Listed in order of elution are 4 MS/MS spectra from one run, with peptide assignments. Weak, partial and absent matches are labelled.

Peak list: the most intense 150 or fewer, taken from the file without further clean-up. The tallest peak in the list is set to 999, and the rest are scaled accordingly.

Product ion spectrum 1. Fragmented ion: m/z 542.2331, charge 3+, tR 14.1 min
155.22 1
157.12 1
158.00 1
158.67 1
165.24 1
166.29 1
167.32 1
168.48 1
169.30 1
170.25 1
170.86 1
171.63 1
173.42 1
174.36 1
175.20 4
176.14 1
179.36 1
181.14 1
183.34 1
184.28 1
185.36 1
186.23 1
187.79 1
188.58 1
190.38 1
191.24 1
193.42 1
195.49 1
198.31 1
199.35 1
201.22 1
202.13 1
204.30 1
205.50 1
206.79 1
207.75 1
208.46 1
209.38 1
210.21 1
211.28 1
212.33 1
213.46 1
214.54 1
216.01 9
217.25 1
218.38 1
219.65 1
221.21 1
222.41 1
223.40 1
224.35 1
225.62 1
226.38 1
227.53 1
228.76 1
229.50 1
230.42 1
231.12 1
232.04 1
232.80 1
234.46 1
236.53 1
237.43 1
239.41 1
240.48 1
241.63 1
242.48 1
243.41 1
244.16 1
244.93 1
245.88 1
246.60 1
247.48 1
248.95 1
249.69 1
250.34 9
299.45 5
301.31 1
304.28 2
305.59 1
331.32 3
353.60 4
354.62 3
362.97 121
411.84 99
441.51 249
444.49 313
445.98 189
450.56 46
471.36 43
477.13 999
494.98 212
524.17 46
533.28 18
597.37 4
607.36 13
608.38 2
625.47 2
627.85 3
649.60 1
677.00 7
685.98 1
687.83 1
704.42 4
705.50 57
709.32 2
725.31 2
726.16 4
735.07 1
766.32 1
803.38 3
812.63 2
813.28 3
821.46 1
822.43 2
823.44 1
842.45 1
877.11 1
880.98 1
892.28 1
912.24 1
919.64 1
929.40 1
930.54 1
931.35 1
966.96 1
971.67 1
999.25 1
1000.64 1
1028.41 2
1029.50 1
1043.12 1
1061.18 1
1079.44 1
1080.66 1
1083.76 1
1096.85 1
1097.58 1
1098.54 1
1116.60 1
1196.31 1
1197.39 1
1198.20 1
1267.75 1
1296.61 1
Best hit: [+229.1629]-AAS[+79.9663]PS[+79.9663]PQS[+79.9663]VRR
ID confidence: probable, 85%
Other contenders: none found
Modifications: a TMT 6/10/11-plex tag on the N-terminus, phosphorylation on S3, phosphorylation on S5 and phosphorylation on S8
Formula: C55[13C]4H105N19[15N]O27P3
Intensity explained: 31%
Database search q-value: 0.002
Measured neutral mass: 1623.677 Da
Peaks accounted for: 362.97 is y6-98^2+ or y8^3+ | 411.84 is y6^2+ | 441.51 is b3-98 or b6-18^2+ | 450.56 is b6^2+ | 494.98 is y8-98^2+ | 705.50 is b5-98

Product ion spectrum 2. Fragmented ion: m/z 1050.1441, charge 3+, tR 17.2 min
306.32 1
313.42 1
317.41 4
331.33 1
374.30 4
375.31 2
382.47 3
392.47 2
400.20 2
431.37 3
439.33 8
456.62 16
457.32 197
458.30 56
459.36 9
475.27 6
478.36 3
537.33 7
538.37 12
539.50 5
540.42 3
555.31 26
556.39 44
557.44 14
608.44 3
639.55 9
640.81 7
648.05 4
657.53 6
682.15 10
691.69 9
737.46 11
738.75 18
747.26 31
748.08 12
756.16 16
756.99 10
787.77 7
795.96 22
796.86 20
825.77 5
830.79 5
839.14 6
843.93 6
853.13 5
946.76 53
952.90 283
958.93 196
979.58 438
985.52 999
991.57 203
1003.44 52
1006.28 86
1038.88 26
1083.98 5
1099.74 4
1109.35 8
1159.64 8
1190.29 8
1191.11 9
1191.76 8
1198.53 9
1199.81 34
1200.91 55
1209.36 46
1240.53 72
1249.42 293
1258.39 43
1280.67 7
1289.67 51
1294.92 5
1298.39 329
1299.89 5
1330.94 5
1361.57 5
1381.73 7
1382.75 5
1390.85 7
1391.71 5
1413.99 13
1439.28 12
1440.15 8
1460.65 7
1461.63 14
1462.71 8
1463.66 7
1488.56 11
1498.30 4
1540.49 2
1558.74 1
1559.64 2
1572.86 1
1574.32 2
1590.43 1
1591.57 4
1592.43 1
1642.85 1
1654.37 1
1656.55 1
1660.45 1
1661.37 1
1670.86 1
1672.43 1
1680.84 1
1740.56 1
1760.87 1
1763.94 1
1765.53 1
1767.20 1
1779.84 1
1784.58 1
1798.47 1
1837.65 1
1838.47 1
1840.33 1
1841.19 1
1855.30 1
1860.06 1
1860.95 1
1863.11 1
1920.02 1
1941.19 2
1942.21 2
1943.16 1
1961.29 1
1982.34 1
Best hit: [+229.1629]-SGT[+79.9663]PPRQGSITS[+79.9663]PQANEQSVT[+79.9663]PQRR
ID confidence: outside chance, 30%
Other contenders: [+229.1629]-S[+79.9663]GTPPRQGSITS[+79.9663]PQANEQSVT[+79.9663]PQRR, outside chance, 10%; [+229.1629]-SGT[+79.9663]PPRQGS[+79.9663]ITSPQANEQSVT[+79.9663]PQRR, outside chance, 10%; [+229.1629]-SGT[+79.9663]PPRQGSITS[+79.9663]PQANEQS[+79.9663]VTPQRR, outside chance, 5%
Localization is not certain.
Measured neutral mass: 3147.410 Da
Peaks accounted for under the best match: 457.32 is b3-98 | 458.30 is b3-98 isotope | 555.31 is b3 | 556.39 is y4 | 557.44 is y4 isotope | 795.96 is y13^2+ | 1200.91 is y20^2+ | 1249.42 is y21^2+

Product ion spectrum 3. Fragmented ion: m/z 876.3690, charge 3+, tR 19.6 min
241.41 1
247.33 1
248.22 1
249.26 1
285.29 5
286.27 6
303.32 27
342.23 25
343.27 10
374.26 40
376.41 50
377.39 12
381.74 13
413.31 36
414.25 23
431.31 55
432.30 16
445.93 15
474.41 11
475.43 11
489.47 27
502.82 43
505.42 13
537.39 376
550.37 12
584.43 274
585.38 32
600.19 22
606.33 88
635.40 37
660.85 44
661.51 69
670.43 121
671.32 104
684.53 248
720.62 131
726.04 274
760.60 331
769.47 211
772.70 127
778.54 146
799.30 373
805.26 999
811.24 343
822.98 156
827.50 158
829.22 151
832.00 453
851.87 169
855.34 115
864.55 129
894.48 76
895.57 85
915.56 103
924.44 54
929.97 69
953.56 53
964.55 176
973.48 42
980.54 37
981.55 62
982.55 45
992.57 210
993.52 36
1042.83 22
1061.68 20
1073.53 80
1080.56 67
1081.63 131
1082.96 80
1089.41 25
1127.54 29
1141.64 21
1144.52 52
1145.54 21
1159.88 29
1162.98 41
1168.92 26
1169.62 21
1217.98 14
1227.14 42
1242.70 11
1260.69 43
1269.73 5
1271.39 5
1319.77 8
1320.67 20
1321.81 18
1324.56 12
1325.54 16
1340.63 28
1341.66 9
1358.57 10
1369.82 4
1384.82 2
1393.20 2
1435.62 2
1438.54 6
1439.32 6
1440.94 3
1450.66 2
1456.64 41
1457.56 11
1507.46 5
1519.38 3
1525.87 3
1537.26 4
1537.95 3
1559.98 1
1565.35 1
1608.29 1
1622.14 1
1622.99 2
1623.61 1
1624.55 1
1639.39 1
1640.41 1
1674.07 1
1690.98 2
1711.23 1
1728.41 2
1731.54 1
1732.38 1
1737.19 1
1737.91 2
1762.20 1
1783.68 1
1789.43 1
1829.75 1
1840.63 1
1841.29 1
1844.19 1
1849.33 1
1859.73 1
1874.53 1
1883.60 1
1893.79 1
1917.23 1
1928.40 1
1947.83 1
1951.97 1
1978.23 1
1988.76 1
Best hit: [+229.1629]-C[+57.0215]TDRQNS[+79.9663]PVTS[+79.9663]PGS[+79.9663]SPLAQR
ID confidence: uncertain, 50%
Other contenders: [+229.1629]-C[+57.0215]TDRQNS[+79.9663]PVT[+79.9663]SPGS[+79.9663]SPLAQR, outside chance, 25%; [+229.1629]-C[+57.0215]TDRQNS[+79.9663]PVTS[+79.9663]PGSS[+79.9663]PLAQR, outside chance, 15%; [+229.1629]-C[+57.0215]TDRQNS[+79.9663]PVT[+79.9663]SPGSS[+79.9663]PLAQR, outside chance, 5%
Localization is not certain.
Measured neutral mass: 2626.085 Da
Peaks accounted for under the best match: 303.32 is y2 | 374.26 is y3 | 502.82 is b6^2+ | 537.39 is b7-98^2+ | 584.43 is y5 | 585.38 is y5 isotope | 606.33 is b3 | 635.40 is b9-98^2+ | 684.53 is b9^2+ | 726.04 is b10-18^2+ | 769.47 is b11-98^2+ | 894.48 is y9-98 | 895.57 is y8 or b13^2+ | 924.44 is y16-18^2+ | 929.97 is b14-98^2+ | 973.48 is b15-98^2+ | 992.57 is y9 | 993.52 is y9 isotope | 1061.68 is y10-98 | 1073.53 is b7-98 | 1127.54 is b17^2+ | 1162.98 is b18^2+ | 1227.14 is b19^2+ | 1260.69 is y11 | 1456.64 is y13 | 1457.56 is y13 isotope

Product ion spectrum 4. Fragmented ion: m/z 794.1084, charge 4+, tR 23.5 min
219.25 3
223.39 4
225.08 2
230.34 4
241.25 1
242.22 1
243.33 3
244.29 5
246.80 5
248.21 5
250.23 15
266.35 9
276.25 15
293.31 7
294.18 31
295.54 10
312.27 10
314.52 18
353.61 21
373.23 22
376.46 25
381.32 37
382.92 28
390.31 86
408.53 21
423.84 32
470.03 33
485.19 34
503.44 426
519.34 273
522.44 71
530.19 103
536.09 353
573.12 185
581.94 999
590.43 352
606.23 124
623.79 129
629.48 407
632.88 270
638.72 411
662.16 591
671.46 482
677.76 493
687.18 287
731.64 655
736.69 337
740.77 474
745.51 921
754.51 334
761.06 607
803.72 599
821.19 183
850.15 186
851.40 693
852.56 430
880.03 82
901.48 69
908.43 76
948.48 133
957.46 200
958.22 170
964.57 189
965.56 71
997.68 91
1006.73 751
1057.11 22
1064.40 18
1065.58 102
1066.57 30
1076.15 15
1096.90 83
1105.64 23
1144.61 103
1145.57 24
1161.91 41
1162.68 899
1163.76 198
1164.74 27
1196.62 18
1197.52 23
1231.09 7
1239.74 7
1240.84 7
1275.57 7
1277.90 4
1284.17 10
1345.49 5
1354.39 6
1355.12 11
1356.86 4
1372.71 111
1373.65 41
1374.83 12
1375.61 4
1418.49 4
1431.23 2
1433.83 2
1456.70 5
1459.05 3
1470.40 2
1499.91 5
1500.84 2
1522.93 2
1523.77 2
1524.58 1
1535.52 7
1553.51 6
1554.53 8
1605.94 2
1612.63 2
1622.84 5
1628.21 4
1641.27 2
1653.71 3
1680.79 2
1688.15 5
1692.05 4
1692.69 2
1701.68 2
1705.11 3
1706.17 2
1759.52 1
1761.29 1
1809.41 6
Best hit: [+229.1629]-LREQGTES[+79.9663]RS[+79.9663]ST[+79.9663]PLPTISSSAENTR
ID confidence: outside chance, 20%
Other contenders: [+229.1629]-LREQGTESRS[+79.9663]S[+79.9663]T[+79.9663]PLPTISSSAENTR, outside chance, 10%; [+229.1629]-LREQGTES[+79.9663]RSS[+79.9663]T[+79.9663]PLPTISSSAENTR, outside chance, 10%; [+229.1629]-LREQGT[+79.9663]ESRS[+79.9663]ST[+79.9663]PLPTISSSAENTR, outside chance, 10%
Localization is not certain.
Measured neutral mass: 3172.404 Da
Peaks accounted for under the best match: 373.23 is y3-17 | 382.92 is y7^2+ | 390.31 is y3 | 519.34 is y4 | 522.44 is b7^2+ | 581.94 is y11^2+ | 590.43 is y5 | 606.23 is b8^2+ | 638.72 is y12^2+ | 671.46 is b14^3+ or b15-98^3+ | 687.18 is y13^2+ | 821.19 is y15^2+ | 851.40 is y8 | 852.56 is y8 isotope | 880.03 is b21-18^3+ | 957.46 is b14-98^2+ | 964.57 is y9 | 965.56 is y9 isotope | 997.68 is b14-18^2+ | 1006.73 is b14^2+ | 1065.58 is y10 | 1066.57 is y10 isotope | 1105.64 is b16^2+ | 1144.61 is y11-18 | 1162.68 is y11 | 1163.76 is y11 isotope | 1372.71 is y13 | 1373.65 is y13 isotope

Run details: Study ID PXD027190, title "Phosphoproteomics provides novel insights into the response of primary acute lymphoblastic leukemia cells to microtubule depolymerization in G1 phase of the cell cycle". Organism: Homo sapiens. Sample details: strain: ALL-5 primary acute lymphoblastic leukemia cells; material: cells (G1 phase, elutriated); health: acute lymphoblastic leukemia; medium: Iscove's Modified Dulbecco's Medium with supplements; extract: phosphopeptide enriched (TiO2 and Fe-NTA). The protease here was trypsin. The peptides were measured on Orbitrap Fusion Lumos. Fragments were measured at unit resolution, so match them within 0.5 m/z.